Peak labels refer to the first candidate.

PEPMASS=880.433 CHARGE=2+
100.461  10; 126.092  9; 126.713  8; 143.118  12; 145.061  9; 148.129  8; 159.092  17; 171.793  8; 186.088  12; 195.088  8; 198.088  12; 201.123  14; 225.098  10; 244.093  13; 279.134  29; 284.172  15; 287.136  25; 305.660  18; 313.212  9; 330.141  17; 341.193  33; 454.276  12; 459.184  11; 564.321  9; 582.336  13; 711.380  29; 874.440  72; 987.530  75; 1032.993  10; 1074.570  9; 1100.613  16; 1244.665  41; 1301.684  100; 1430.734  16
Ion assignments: 145.061 b1; 186.088 AN internal; 195.088 GH internal; 198.088 b2-18; 201.123 SL internal; 244.093 NE internal; 284.172 y2; 330.141 b3; 341.193 y3; 454.276 y4; 459.184 b4; 582.336 y5; 711.380 y6; 874.440 y7; 987.530 y8; 1100.613 y9; 1244.665 y11; 1301.684 y12; 1430.734 y13
Leading candidate: [Carbamyl]-TANEGGSLLYEQLGHK
Certainty: highly likely
Could also be: nothing close
Formula: C75H118N22O27; Theoretical neutral mass: 1758.8537 Da; Share of listed intensity explained: 73%; Order not fixed by the main ion series: A2-N3, G6-S7, H15-K16

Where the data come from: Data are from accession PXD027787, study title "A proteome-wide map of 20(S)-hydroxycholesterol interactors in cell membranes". The sample analysed here came from Mus musculus. Conditions of this sample: strain: NIH3T3; material: cell lysate; extract: biotinylated 20(S)-hydroxycholesterol probe pulldown. The protease here was trypsin. These are HCD spectra.